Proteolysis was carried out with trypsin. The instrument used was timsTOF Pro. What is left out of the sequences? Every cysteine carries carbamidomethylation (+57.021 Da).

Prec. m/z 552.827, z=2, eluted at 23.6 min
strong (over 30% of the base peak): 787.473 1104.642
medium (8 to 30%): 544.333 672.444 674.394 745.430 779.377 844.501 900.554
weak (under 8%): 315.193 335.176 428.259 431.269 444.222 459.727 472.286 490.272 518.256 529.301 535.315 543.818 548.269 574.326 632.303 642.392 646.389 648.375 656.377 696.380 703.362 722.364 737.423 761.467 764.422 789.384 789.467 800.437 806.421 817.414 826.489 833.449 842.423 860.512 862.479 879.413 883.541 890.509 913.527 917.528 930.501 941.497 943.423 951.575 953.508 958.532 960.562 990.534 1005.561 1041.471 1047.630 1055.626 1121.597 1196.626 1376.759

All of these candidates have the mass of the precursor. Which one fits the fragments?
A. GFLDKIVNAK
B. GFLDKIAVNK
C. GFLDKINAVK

Choose B, GFLDKIAVNK. Number of matched b and y ions: 7 for A, 9 for B and 7 for C.

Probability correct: 99%
Peak labels:
- 431.269: y4
- 543.818: parent-H2O++
- 656.377: b6-H2O
- 672.444: y6
- 674.394: b6
- 745.430: b7
- 787.473: y7
- 826.489: b8-H2O
- 844.501: b8
- 883.541: y8-NH3
- 900.554: y8
- 958.532: b9
- 1047.630: y9